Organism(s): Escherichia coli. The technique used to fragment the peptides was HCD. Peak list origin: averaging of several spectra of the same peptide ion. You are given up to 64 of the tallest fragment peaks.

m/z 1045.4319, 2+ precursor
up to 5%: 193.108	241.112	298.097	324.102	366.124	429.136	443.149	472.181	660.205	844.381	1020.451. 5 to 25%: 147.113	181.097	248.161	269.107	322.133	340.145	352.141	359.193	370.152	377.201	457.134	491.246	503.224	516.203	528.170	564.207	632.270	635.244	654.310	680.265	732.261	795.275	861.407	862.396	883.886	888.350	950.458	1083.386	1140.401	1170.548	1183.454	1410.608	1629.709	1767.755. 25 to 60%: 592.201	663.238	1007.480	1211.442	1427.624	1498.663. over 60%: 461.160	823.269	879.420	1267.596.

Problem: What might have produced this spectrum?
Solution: YC[Carbamidomethyl]HMAC[Carbamidomethyl]PYGAPQYNETK
Match confidence: very high, 99%
Not ruled out: -

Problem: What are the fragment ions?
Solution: 147.113: y_1; 248.161: y_2; 377.201: y_3; 491.246: y_4; 654.310: y_5; 879.420: y_7; 950.458: y_8; 1007.480: y_9; 1170.548: y_10; 1267.596: y_11; 1427.624: y_12; 1498.663: y_13; 1629.709: y_14; 883.886: y_15²⁺; 324.102: b_2; 461.160: b_3; 592.201: b_4; 663.238: b_5; 823.269: b_6; 1083.386: b_8; 1140.401: b_9; 1211.442: b_10; 359.193: y_3-H2O; 861.407: y_7-H2O; 862.396: y_7-NH3; 1410.608: y_12-NH3; 443.149: b_3-H2O; 564.207: a_4; 635.244: a_5; 795.275: a_6; 1183.454: a_10; 241.112: internal-HM-CO; 269.107: internal-HM; 298.097: internal-C[Carbamidomethyl]H; 340.145: internal-HMA; 429.136: internal-C[Carbamidomethyl]HM; 503.224: internal-PQYN; 632.270: internal-PQYNE

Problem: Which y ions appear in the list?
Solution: y1, y2, y3, y4, y5, y7, y8, y9, y10, y11, y12, y13, y14 and y15.

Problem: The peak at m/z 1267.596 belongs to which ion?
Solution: Ion y_11 is the peak at m/z 1267.596: the last 11 residues (PYGAPQYNETK), charge 1+.

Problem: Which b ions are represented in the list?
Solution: b2, b3, b4, b5, b6, b8, b9 and b10.

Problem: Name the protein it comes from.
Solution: Anaerobic dimethyl sulfoxide reductase chain B (dmsB, P18776), residues 104 to 120.